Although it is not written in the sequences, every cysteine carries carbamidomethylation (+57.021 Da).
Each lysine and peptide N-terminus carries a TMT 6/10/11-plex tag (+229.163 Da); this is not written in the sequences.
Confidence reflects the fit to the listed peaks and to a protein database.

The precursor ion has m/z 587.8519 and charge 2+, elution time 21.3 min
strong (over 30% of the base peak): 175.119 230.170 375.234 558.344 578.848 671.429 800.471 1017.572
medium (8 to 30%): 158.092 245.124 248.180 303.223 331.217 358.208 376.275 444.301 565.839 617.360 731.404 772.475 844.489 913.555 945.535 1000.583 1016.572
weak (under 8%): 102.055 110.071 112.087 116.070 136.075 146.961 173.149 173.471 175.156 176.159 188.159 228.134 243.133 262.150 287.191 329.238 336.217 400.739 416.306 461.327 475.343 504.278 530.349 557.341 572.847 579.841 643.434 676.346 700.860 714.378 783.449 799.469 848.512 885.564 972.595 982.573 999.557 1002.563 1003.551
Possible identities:
- TLNLELSR (firm, 99%)
Modified residues: only the fixed ones
Error: -2.4 ppm
Explained intensity: 68%
Neutral mass: 1173.689 Da
Residues whose order the peaks leave open: none
What each peak is: 175.12 is y1 | 262.15 is y2 | 375.23 is y3 | 504.28 is y4 | 617.36 is y5 | 731.40 is y6 | 844.49 is y7 | 331.22 is b1 | 444.30 is b2 | 558.34 is b3 | 671.43 is b4 | 800.47 is b5 | 913.56 is b6 | 1000.58 is b7 | 158.09 is y1-NH3 | 245.12 is y2-NH3 | 358.21 is y3-NH3 | 714.38 is y6-NH3 | 783.45 is b5-NH3 | 982.57 is b7-H2O | 303.22 is a1 | 416.31 is a2 | 530.35 is a3 | 643.43 is a4 | 772.48 is a5 | 885.56 is a6 | 972.60 is a7 | 578.85 is precursor-H2O^2 | 228.13 is internal-LN | 243.13 is internal-LE | 102.06 is E immonium | 112.09 is R-NH3 immonium | 230.17 is cleaved tag

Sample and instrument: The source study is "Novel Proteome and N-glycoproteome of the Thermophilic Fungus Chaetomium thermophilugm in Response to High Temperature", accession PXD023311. Material from Thermochaetoides thermophila was analysed. Recorded for this sample: strain: CGMCC 3.17990; material: mycelium; medium: CCM medium; time: 3 days growth; temperature: 30, 50 and 55 °C mixed in one TMT set; fraction: 12. Cleaved with trypsin. The fragmentation method was HCD, and the measurements were made on Q Exactive Plus.